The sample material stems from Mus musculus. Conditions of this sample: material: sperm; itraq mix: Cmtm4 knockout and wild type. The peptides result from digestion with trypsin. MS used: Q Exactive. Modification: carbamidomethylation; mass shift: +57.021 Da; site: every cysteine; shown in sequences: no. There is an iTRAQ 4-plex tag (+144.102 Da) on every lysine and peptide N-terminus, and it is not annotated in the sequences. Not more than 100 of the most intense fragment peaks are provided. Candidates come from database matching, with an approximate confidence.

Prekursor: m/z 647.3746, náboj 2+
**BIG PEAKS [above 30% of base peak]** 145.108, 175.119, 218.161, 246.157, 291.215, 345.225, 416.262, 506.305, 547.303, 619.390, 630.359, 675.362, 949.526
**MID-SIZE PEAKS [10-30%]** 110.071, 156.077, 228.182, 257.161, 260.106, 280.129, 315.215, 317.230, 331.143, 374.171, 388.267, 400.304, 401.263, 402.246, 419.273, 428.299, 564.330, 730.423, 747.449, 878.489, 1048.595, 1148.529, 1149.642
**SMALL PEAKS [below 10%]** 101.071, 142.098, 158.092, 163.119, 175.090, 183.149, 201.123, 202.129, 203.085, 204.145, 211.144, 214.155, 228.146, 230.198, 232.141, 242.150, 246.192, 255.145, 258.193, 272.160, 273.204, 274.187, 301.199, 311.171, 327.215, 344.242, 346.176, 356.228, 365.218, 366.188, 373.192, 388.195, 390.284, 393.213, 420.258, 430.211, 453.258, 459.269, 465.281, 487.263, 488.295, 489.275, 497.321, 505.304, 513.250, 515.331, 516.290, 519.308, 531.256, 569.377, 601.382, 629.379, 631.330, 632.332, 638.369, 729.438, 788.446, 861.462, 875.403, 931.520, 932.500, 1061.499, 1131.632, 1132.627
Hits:
1. TVAMQISQK - very strong, 99%
Mods: only the fixed ones
Calculated monoisotopic mass: 1292.7366 Da
Backbone bonds with an ion: 8 of 8
Protein: Aldehyde dehydrogenase, cytosolic 1 (Aldh1a7, O35945)
Species: Mus musculus
Neutral mass: 1292.735 Da
Interpreted peaks:
101.071,imm Q
145.108,intact tag
175.090,internal-AM-CO
201.123,internal-IS
203.085,internal-AM
214.155,internal-QI-CO
218.161,a1
242.150,internal-QI
246.157,b1
260.106,internal-MQ
273.204,y1-H2O
274.187,y1-NH3
291.215,y1
317.230,a2
327.215,b2-H2O
331.143,internal-AMQ
345.225,b2
373.192,internal-MQI
388.267,a3
401.263,y2-H2O
402.246,y2-NH3
416.262,b3
419.273,y2
430.211,internal-VAMQ
488.295,y3-H2O
489.275,y3-NH3
506.305,y3
516.290,y8-NH3++
519.308,a4
547.303,b4
601.382,y4-H2O
619.390,y4
638.369,prec-H2O++
675.362,b5
729.438,y5-H2O
730.423,y5-NH3
747.449,y5
788.446,b6
861.462,y6-NH3
878.489,y6
931.520,y7-H2O
932.500,y7-NH3
949.526,y7
1048.595,y8